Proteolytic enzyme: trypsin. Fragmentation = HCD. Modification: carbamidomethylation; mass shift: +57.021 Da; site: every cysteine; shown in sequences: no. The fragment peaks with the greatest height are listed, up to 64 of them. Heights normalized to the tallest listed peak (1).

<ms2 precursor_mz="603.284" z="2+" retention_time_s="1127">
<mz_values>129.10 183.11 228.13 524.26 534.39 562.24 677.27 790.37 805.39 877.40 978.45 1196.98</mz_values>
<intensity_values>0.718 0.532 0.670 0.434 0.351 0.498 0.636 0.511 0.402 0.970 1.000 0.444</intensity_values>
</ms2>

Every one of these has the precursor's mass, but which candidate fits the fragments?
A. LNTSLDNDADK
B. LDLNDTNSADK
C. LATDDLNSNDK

Pick A, LNTSLDNDADK. In terms of matched b and y ions, the counts are 6 for A, 0 for B and 0 for C.

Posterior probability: 99%
Peak labels: y9 = 978.45, y8 = 877.40, y1-H2O = 129.10, b2 = 228.13, y6 = 677.27, y7 = 790.37, y5 = 562.24